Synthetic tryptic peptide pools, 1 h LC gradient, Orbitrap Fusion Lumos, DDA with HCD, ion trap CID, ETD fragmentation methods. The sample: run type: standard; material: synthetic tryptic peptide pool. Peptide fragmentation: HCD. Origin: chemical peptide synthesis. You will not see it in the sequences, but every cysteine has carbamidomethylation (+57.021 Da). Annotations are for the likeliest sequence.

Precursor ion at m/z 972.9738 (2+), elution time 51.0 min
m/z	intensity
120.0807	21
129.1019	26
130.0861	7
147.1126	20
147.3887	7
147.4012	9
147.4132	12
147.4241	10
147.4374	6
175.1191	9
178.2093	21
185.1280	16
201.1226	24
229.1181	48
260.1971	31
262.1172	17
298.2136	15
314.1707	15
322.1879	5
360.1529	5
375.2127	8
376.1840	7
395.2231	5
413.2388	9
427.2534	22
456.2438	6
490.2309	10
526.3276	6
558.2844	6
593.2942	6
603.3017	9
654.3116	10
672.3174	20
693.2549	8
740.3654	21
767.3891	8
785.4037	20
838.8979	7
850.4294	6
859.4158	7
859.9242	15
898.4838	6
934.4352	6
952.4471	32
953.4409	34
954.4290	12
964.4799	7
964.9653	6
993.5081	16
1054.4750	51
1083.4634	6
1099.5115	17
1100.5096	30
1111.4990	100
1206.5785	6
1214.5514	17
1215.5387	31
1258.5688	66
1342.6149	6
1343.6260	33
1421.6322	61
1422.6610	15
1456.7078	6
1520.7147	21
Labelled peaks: y1 147.1126; y2 260.1971; y5 593.2942; y6 740.3654; y8 952.4471; y9 1099.5115; y10 1214.5514; y11 1342.6149; b2 229.1181; b3 376.1840; b4 490.2309; b5 603.3017; b8 993.5081; y1-H2O 129.1019; y1-NH3 130.0861; y8-H2O 934.4352; b12-NH3 1422.6610; a2 201.1226; p-NH3++ 964.4799; internal-DFP 360.1529; internal-PDFSMD 693.2549; immonium F 120.0807; y8 isotope 953.4409; y8 2nd isotope 954.4290; p-NH3++ isotope 964.9653
Peptide candidates:
* VEFNLKDFPDFSMDLK | 99%
Modifications: none
Chemical formula: C90H133N19O27S
Precursor error: -0.4 ppm
Explained intensity: 37%
Residues whose order the peaks leave open: V1-E2, P9-D10, S12-D14